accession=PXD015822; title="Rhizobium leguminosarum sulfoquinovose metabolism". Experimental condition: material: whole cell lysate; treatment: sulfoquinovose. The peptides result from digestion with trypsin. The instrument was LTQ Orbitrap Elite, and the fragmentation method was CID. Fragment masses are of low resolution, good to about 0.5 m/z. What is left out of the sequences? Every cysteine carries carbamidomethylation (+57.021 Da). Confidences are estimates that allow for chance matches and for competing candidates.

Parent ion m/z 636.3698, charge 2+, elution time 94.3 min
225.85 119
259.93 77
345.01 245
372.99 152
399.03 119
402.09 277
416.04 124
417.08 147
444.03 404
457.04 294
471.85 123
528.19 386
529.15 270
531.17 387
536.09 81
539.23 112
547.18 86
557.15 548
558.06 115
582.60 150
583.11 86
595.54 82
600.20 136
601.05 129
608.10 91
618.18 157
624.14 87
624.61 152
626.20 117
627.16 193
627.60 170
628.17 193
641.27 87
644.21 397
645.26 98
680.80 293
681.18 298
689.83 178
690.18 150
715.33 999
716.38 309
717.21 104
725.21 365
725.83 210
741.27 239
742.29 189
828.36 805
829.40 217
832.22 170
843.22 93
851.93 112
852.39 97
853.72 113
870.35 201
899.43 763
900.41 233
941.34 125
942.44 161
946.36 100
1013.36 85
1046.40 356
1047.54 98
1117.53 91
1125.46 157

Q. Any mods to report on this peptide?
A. Negative.

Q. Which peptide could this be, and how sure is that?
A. GPAFAIALEAALK
Match probability: 99%

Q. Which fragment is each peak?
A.
mz,ion
225.85,b(3)
259.93,y(2)
345.01,a(4)
372.99,b(4)
402.09,y(4)
416.04,a(5)
444.03,b(5)
531.17,y(5)
539.23,b(6)-H2O
557.15,b(6)
558.06,b(6) 13C
600.20,a(7)
626.20,y(6)-H2O
628.17,b(7)
644.21,y(6)
645.26,y(6) 13C
715.33,y(7)
716.38,y(7) 13C
741.27,b(8)
828.36,y(8)
829.40,y(8) 13C
852.39,b(9)-H2O
870.35,b(9)
899.43,y(9)
900.41,y(9) 13C
941.34,b(10)
1046.40,y(10)
1047.54,y(10) 13C
1117.53,y(11)
1125.46,b(12)

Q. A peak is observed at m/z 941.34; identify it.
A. m/z 941.34 is labelled b(10), which refers to the first 10 residues (GPAFAIALEA), charge 1+.

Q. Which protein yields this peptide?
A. Aminotransferase (A4A59_06880, A0A154IQU8, Rhizobium leguminosarum), residues 213 to 225 (shared; other genes: 21).